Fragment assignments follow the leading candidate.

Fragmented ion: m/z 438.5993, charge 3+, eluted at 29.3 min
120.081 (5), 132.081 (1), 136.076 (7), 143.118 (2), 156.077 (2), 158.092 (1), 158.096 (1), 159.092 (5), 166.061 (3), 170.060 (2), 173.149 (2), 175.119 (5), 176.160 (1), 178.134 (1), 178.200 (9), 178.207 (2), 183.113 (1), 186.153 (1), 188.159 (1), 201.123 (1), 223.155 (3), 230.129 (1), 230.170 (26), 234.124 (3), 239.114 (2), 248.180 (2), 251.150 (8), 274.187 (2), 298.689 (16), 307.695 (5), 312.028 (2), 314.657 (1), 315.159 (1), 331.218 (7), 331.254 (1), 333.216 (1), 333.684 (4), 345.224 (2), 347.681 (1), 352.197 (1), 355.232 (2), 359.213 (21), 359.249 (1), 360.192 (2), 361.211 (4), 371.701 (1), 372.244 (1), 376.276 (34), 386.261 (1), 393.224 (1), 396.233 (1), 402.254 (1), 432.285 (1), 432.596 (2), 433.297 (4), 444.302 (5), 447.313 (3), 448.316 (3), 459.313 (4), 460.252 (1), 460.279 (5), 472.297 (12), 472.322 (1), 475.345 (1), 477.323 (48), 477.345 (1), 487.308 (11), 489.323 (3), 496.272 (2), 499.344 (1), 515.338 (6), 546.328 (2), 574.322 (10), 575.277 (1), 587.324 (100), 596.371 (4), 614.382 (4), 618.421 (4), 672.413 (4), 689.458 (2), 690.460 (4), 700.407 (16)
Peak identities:
- 376.276: y1
- 477.323: y2
- 614.382: y3
- 307.695: y3++
- 359.213: b1
- 472.297: b2
- 587.324: b3
- 700.407: b4
- 359.249: y1-NH3
- 459.313: y2-H2O
- 596.371: y3-H2O
- 298.689: y3-H2O++
- 355.232: y4-H2O++
- 331.218: a1
- 444.302: a2
- 672.413: a4
- 432.596: prec-H2O+++
- 223.155: LH-CO internal
- 239.114: HT internal
- 251.150: LH internal
- 352.197: LHT internal
- 230.170: cleaved tag
Top candidate: [TMT6plex]-EIDLHTK[TMT6plex] [0.99]
Elemental formula: C53[13C]8H102N12[15N]2O17
Error: +0.3 ppm
Explained intensity: 67%
Cleavages seen: 6 of 6
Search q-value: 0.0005
Protein: Kinesin family member 13B (Kif13b, A0A286YCV9)
Observed mass: 1312.776 Da
Order not fixed by the main ion series: none

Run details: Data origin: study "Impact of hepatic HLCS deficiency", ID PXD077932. The sample was prepared from Mus musculus. Conditions of this sample: run type: fraction series; material: liver; genotype: Hlcs floxed; time: 24 h fasted; tmt mix: eGFP-injected control and iCre-injected Hlcs liver knockout; fraction: 2. Protease: trypsin. MS/MS on Orbitrap Fusion Lumos, fragmentation by HCD.